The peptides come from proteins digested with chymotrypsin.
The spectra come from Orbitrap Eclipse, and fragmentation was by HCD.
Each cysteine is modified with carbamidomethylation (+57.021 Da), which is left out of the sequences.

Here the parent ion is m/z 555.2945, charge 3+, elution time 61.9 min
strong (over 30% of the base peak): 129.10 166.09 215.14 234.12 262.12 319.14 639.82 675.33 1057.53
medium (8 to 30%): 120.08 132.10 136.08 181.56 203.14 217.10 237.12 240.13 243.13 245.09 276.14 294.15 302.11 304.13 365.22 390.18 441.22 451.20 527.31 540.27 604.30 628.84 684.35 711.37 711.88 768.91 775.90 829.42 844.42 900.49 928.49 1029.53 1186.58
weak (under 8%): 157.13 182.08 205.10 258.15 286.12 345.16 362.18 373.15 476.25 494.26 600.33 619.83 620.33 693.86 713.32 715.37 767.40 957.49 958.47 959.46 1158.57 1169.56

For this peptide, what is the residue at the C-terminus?
F (phenylalanine).

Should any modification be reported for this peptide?
No, nothing to report.

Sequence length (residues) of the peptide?
Residues: 15.

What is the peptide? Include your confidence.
{"IETSARDAINVEKAF": "99%"}

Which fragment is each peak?
* 120.08 = imm. F
* 166.09 = y1
* 215.14 = a2
* 237.12 = y2
* 243.13 = b2
* 365.22 = y3
* 476.25 = y4-H2O
* 494.26 = y4
* 711.37 = y13(2+)
* 711.88 = y13(2+) 13C
* 775.90 = y14(2+)
* 844.42 = b8
* 957.49 = b9

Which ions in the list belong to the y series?
y1, y2, y3, y4, y13 and y14.

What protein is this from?
Ras-related protein Rab-39B (RAB39B, Q96DA2), residues 150 to 164.

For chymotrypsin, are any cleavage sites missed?
None present.

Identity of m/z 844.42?
The peak at m/z 844.42 belongs to b8, i.e. the first 8 residues (IETSARDA), charge 1+.